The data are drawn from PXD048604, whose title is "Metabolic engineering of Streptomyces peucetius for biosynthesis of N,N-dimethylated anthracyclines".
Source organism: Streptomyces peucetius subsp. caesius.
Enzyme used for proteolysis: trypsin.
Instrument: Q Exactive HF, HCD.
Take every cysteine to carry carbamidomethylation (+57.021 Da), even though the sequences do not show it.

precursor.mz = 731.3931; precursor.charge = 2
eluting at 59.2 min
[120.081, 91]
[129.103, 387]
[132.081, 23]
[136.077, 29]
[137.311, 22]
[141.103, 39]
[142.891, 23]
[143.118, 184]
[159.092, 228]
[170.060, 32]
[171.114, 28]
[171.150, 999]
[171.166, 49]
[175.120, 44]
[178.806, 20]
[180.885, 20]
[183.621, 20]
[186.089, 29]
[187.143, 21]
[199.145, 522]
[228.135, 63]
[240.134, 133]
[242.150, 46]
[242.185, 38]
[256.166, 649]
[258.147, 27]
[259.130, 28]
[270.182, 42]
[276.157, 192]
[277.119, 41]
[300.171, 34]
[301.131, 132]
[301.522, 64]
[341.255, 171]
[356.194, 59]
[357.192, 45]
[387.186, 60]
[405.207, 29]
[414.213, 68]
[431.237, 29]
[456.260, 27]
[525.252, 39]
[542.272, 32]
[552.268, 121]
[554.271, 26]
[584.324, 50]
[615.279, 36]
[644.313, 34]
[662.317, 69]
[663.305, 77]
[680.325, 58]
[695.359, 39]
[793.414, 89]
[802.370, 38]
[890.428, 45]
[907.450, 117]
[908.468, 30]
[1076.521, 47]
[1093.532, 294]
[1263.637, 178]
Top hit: VVGIWNLQFEKE
Conf.: 99%
Modifications: none
Monoisotopic mass: 1460.7664 Da
Error: +3.6 ppm
Explained intensity: 76%
Backbone bonds with an ion: 8 of 11
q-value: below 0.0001
Observed mass: 1460.772 Da
Order not fixed by the main ion series: F9-E10, K11-E12
Explained peaks: 276.157 y2 +KE, 552.268 y4 +FE, 680.325 y5 +Q, 793.414 y6 +L, 907.450 y7 +N, 1093.532 y8 +W, 1263.637 y10 +GI, 199.145 b2 +VV, 256.166 b3 +G, 258.147 y2-H2O, 259.130 y2-NH3, 387.186 y3-H2O, 662.317 y5-H2O, 663.305 y5-NH3, 890.428 y7-NH3, 1076.521 y8-NH3, 171.150 a2, 143.118 internal GI-CO, 171.114 internal GI, 228.135 internal NL, 242.150 internal LQ, 270.182 internal VGI, 277.119 internal FE, 300.171 internal IW, 301.131 internal WN, 356.194 internal NLQ, 357.192 internal GIW, 414.213 internal IWN, 456.260 internal VGIW, 542.272 internal WNLQ, 120.081 imm F, 159.092 imm W